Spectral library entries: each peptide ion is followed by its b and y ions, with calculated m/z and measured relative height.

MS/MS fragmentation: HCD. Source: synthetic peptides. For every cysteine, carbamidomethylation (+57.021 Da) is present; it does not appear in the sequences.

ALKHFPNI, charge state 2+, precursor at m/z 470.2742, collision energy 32
m/z=132.102 | abundance=32 | ion=y1
m/z=185.128 | abundance=26 | ion=b2
m/z=246.145 | abundance=23 | ion=y2
m/z=343.198 | abundance=62 | ion=y3
m/z=378.214 | abundance=17 | ion=y6^2
m/z=404.727 | abundance=24 | ion=b7^2
m/z=434.756 | abundance=25 | ion=y7^2
m/z=450.282 | abundance=15 | ion=b4
m/z=490.266 | abundance=29 | ion=y4
m/z=597.351 | abundance=100 | ion=b5
m/z=755.420 | abundance=39 | ion=y6
m/z=808.446 | abundance=20 | ion=b7

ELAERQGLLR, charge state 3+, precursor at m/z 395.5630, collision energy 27
m/z=175.119 | abundance=9 | ion=y1
m/z=243.134 | abundance=2 | ion=b2
m/z=288.203 | abundance=10 | ion=y2
m/z=371.738 | abundance=18 | ion=y6^2
m/z=401.287 | abundance=3 | ion=y3
m/z=436.259 | abundance=29 | ion=y7^2
m/z=458.309 | abundance=8 | ion=y4
m/z=471.778 | abundance=100 | ion=y8^2
m/z=528.320 | abundance=7 | ion=y9^2
m/z=586.367 | abundance=4 | ion=y5

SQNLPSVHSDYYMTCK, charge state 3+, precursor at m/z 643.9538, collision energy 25
m/z=216.098 | abundance=33 | ion=b2
m/z=330.141 | abundance=13 | ion=b3
m/z=408.191 | abundance=2 | ion=y3
m/z=443.225 | abundance=8 | ion=b4
m/z=539.232 | abundance=2 | ion=y4
m/z=602.742 | abundance=4 | ion=y9^2
m/z=652.276 | abundance=2 | ion=y10^2
m/z=695.792 | abundance=3 | ion=y11^2
m/z=702.295 | abundance=1 | ion=y5
m/z=744.318 | abundance=100 | ion=y12^2
m/z=800.860 | abundance=19 | ion=y13^2
m/z=857.882 | abundance=78 | ion=y14^2
m/z=980.385 | abundance=1 | ion=y7
m/z=1067.417 | abundance=4 | ion=y8
m/z=1204.476 | abundance=3 | ion=y9

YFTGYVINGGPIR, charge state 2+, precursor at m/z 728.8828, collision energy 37
m/z=175.119 | abundance=24 | ion=y1
m/z=288.203 | abundance=1 | ion=y2
m/z=311.139 | abundance=28 | ion=b2
m/z=385.256 | abundance=8 | ion=y3
m/z=412.187 | abundance=3 | ion=b3
m/z=442.277 | abundance=8 | ion=y4
m/z=469.208 | abundance=6 | ion=b4
m/z=499.299 | abundance=29 | ion=y5
m/z=613.342 | abundance=57 | ion=y6
m/z=726.426 | abundance=91 | ion=y7
m/z=825.494 | abundance=77 | ion=y8
m/z=988.557 | abundance=31 | ion=y9
m/z=1045.579 | abundance=76 | ion=y10
m/z=1146.627 | abundance=100 | ion=y11
m/z=1293.695 | abundance=6 | ion=y12

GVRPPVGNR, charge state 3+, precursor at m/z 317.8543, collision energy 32
m/z=157.097 | abundance=6 | ion=b2
m/z=175.119 | abundance=76 | ion=y1
m/z=205.629 | abundance=6 | ion=b4^2
m/z=254.156 | abundance=14 | ion=b5^2
m/z=313.198 | abundance=88 | ion=b3
m/z=346.183 | abundance=100 | ion=y3
m/z=398.233 | abundance=21 | ion=y7^2
m/z=410.251 | abundance=64 | ion=b4
m/z=445.252 | abundance=23 | ion=y4
m/z=542.305 | abundance=10 | ion=y5
m/z=639.357 | abundance=10 | ion=y6

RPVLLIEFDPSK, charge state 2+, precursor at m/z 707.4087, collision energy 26
m/z=147.113 | abundance=7 | ion=y1
m/z=234.145 | abundance=5 | ion=y2
m/z=331.198 | abundance=100 | ion=y3
m/z=446.225 | abundance=4 | ion=y4
m/z=579.398 | abundance=2 | ion=b5
m/z=593.293 | abundance=7 | ion=y5
m/z=692.482 | abundance=5 | ion=b6
m/z=722.336 | abundance=3 | ion=y6
m/z=821.524 | abundance=9 | ion=b7
m/z=968.593 | abundance=6 | ion=b8
m/z=1083.620 | abundance=97 | ion=b9
m/z=1257.709 | abundance=5 | ion=y11
m/z=1267.704 | abundance=6 | ion=b11

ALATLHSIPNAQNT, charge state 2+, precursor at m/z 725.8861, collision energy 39
m/z=120.066 | abundance=27 | ion=y1
m/z=185.128 | abundance=91 | ion=b2
m/z=234.108 | abundance=42 | ion=y2
m/z=256.166 | abundance=28 | ion=b3
m/z=357.213 | abundance=51 | ion=b4
m/z=362.167 | abundance=6 | ion=y3
m/z=452.766 | abundance=5 | ion=b9^2
m/z=470.297 | abundance=19 | ion=b5
m/z=545.306 | abundance=2 | ion=b11^2
m/z=607.356 | abundance=62 | ion=b6
m/z=644.300 | abundance=16 | ion=y6
m/z=694.388 | abundance=100 | ion=b7
m/z=807.472 | abundance=44 | ion=b8
m/z=904.525 | abundance=2 | ion=b9
m/z=1018.568 | abundance=15 | ion=b10
m/z=1089.605 | abundance=9 | ion=b11
m/z=1217.664 | abundance=1 | ion=b12

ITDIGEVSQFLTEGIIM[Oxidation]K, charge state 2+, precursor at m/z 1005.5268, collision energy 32
m/z=147.113 | abundance=7 | ion=y1
m/z=215.139 | abundance=20 | ion=b2
m/z=294.148 | abundance=47 | ion=y2
m/z=330.166 | abundance=100 | ion=b3
m/z=407.232 | abundance=38 | ion=y3
m/z=443.250 | abundance=7 | ion=b4
m/z=500.271 | abundance=9 | ion=b5
m/z=520.316 | abundance=7 | ion=y4
m/z=577.338 | abundance=41 | ion=y5
m/z=629.314 | abundance=19 | ion=b6
m/z=706.380 | abundance=20 | ion=y6
m/z=728.383 | abundance=9 | ion=b7
m/z=807.428 | abundance=38 | ion=y7
m/z=815.415 | abundance=2 | ion=b8
m/z=920.512 | abundance=23 | ion=y8
m/z=943.473 | abundance=4 | ion=b9
m/z=1067.581 | abundance=27 | ion=y9
m/z=1090.542 | abundance=4 | ion=b10
m/z=1195.639 | abundance=9 | ion=y10
m/z=1282.671 | abundance=48 | ion=y11
m/z=1381.740 | abundance=18 | ion=y12
m/z=1510.782 | abundance=6 | ion=y13
m/z=1567.804 | abundance=23 | ion=y14
m/z=1795.915 | abundance=2 | ion=y16